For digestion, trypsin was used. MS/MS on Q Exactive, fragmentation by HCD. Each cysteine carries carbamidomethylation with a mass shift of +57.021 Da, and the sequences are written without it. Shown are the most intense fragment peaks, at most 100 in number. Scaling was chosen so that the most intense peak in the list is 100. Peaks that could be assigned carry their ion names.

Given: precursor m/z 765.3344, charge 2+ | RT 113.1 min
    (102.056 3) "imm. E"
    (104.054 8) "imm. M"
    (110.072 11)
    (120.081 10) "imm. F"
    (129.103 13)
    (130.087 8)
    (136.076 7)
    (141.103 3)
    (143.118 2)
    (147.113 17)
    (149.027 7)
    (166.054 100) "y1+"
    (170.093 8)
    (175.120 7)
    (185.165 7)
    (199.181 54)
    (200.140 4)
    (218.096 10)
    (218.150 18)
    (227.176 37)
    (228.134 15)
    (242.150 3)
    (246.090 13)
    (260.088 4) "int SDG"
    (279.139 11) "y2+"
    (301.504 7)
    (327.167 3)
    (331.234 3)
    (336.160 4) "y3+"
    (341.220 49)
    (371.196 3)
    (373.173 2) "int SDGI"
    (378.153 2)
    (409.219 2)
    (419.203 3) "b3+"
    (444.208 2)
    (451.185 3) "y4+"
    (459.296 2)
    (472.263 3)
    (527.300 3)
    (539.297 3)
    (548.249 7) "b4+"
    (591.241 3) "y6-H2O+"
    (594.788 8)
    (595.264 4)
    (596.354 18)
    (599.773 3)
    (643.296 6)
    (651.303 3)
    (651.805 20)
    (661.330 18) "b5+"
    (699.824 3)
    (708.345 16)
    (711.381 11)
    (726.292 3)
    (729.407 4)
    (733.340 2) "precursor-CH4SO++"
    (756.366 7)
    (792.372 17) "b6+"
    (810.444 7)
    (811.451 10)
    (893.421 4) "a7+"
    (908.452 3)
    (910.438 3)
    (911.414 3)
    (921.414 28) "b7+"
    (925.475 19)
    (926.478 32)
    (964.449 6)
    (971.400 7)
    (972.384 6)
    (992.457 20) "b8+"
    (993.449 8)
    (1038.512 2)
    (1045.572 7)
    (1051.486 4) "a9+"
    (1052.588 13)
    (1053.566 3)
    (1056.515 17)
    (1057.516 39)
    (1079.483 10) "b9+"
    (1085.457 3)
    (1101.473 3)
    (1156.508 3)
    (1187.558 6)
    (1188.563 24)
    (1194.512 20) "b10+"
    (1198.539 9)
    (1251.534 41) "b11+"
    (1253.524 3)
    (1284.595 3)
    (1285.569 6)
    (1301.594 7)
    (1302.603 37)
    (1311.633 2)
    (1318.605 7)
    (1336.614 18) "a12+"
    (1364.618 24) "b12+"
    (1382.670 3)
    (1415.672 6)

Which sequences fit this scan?
RFDEIMEASDGIM[+15.9949]
Confidence in the match: near certain

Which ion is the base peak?
Assignment for m/z 166.054: y1+, i.e. the last residue (M), charge 1+.

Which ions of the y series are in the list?
y1, y2, y3 and y4.